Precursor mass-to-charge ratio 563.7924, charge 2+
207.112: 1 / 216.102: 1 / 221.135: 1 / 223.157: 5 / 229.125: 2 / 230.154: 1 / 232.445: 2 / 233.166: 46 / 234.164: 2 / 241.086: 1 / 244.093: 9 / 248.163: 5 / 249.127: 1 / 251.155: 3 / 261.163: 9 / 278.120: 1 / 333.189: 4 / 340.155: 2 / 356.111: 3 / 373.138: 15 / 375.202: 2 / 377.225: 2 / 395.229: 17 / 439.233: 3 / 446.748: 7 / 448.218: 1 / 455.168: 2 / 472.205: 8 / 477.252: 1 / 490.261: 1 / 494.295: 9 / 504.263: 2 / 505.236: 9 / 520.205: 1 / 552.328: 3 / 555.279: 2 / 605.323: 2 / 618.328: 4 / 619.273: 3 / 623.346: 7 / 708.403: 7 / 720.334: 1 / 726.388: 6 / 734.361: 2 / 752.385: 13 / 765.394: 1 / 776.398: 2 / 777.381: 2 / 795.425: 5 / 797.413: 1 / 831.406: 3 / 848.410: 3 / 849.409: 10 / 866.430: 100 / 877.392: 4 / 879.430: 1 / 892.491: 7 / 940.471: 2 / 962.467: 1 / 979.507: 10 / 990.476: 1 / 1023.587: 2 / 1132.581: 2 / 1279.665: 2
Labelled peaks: 230.15 = y2-H2O; 233.17 = a2; 244.09 = internal-NE; 248.16 = y2; 261.16 = b2; 373.14 = internal-NEE; 375.20 = b3; 377.23 = y3-H2O; 395.23 = y3; 472.21 = internal-NEEV; 490.26 = y8++; 494.30 = y4; 555.28 = precursor-NH3++; 605.32 = y5-H2O; 623.35 = y5; 734.36 = y6-H2O; 752.39 = y6; 848.41 = y7-H2O; 849.41 = y7-NH3; 866.43 = y7; 879.43 = b7; 962.47 = b8-H2O; 979.51 = y8
Matches:
1. FINEEVFTK, probability 0.99
Calculated monoisotopic mass: 1125.5706 Da
Error: -0.3 ppm
Bond coverage: 7 of 8
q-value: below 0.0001
Neutral mass: 1125.570 Da
Residues the ladder does not order: T8-K9

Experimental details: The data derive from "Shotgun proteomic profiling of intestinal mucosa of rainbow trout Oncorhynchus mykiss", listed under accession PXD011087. This sample is of Oncorhynchus mykiss origin. Posterior intestinal mucosa scraped, pooled from 3 fish, lysed in urea/thiourea/CHAPS buffer, FASP digestion with trypsin/Lys-C, iRT peptides spiked; microflow C18 LC on TripleTOF 5600+, information-dependent acquisition (Top-40) for library, SWATH for quantification. Recorded for this sample: material: posterior intestinal mucosa; treatment: Yersinia ruckeri biotype 1 (CSF007-82) bath exposure; time: 3 days post exposure; extract: FASP tryptic digest. Digestion protease: trypsin. Instrument for these spectra: TripleTOF 5600.